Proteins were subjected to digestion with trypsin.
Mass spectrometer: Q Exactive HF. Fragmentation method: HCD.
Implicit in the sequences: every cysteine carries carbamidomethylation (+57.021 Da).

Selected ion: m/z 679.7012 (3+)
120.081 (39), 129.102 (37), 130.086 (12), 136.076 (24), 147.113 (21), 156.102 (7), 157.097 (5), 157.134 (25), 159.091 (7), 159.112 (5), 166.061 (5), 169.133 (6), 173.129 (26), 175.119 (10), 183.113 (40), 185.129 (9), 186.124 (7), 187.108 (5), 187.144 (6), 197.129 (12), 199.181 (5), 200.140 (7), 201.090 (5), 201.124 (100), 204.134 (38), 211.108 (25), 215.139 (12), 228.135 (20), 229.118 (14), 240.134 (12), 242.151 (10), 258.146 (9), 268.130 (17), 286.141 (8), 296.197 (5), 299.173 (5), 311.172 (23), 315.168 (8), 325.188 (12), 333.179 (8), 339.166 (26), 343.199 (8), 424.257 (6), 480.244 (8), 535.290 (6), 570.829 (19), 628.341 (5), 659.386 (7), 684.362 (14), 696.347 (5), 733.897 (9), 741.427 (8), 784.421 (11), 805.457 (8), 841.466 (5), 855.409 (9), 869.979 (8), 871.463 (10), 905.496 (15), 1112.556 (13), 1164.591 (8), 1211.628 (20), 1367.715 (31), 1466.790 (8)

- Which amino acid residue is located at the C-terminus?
  K (lysine).

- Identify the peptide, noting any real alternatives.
  EVGALTVGVVTRPFMFEGK - 0.99

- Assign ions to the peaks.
  120.081 is immonium F, 129.102 is y1-H2O, 130.086 is y1-NH3, 147.113 is y1, 157.097 is int(VG), 157.134 is int(AL-CO), 185.129 is int(AL), 186.124 is y2-H2O, 187.108 is y2-NH3, 187.144 is int(LT-CO), 197.129 is int(LT-H2O), 201.124 is a2, 204.134 is y2, 211.108 is b2-H2O, 215.139 is int(LT), 228.135 is int(VGA), 229.118 is b2, 242.151 is int(GAL), 258.146 is a3, 268.130 is b3-H2O, 286.141 is b3, 315.168 is y3-H2O, 333.179 is y3, 339.166 is b4-H2O, 343.199 is int(GALT), 480.244 is y4, 684.362 is y12++, 733.897 is y13++, 784.421 is y14++, 855.409 is y7, 1112.556 is y9, 1211.628 is y10, 1367.715 is y12, 1466.790 is y13

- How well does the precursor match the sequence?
  The calculated value is m/z 679.6994, and the resulting error is +2.6 ppm.

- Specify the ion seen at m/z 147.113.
  m/z: 147.113 | Ion: y1 | Description: the last residue (K), charge 1+

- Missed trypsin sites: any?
  No, none.

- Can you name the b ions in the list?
  b2 and b3.